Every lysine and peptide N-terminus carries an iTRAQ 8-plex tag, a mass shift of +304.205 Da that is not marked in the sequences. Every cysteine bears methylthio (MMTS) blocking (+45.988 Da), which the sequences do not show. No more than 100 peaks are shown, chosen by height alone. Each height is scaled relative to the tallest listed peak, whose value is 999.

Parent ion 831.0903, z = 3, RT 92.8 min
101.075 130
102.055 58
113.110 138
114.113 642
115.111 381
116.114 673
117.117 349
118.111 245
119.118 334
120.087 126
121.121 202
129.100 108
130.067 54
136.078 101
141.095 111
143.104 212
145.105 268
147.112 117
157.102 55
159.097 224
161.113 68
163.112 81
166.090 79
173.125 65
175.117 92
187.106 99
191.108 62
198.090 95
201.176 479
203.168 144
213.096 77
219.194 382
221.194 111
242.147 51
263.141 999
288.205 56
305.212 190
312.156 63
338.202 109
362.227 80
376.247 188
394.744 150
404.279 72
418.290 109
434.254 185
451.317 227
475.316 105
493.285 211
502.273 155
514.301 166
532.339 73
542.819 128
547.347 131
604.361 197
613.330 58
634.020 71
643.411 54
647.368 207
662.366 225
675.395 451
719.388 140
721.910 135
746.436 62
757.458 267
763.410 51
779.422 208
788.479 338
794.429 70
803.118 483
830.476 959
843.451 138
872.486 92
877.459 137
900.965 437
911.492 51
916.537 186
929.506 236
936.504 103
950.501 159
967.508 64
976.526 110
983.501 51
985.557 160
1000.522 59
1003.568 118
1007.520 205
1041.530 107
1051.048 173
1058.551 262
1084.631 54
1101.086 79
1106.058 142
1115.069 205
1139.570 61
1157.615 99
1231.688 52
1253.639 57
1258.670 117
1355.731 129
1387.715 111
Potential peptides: {"GGLDFTKDDENVNSQPF": "firm, 99%"}
Modified residues: only the fixed ones | Formula: C95[13C]14H167N27[15N]2O37 | Monoisotopic mass: 2490.2488 Da | Precursor error: +0.1 ppm | Matched intensity: 35% | Bond coverage: 10 of 16 | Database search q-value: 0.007 | Peptide ends: one end was not made by the enzyme
Ions assigned:
| m/z | ion |
|---|---|
| 263.141 | y2 |
| 116.114 | tag reporter |
| 114.113 | tag reporter |
| 900.965 | b11++ |
| 115.111 | tag reporter |
| 117.117 | tag reporter |
| 119.118 | tag reporter |
| 118.111 | tag reporter |
| 779.422 | b9++ |
| 647.368 | b4 |
| 1007.520 | b13++ |
| 1115.069 | b15++ |
| 121.121 | tag reporter |
| 305.212 | intact tag |
| 1051.048 | b14++ |
| 950.501 | b12++ |
| 1106.058 | b15-H2O++ |
| 113.110 | tag reporter |
| 721.910 | b8++ |
| 532.339 | b3 |
| 794.429 | b5 |
| 102.055 | E immonium |

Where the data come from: Species in the dataset: Lupinus albus and Lupinus mutabilis. Axes ground in liquid nitrogen, Tris buffer extraction, TCA/acetone precipitation, FASP digestion, iTRAQ 8plex labelling, pooled, high-pH reversed-phase fractionation (25 fractions), LC-MS/MS on Q Exactive. For digestion, trypsin was used. Note that the instrument was Q Exactive.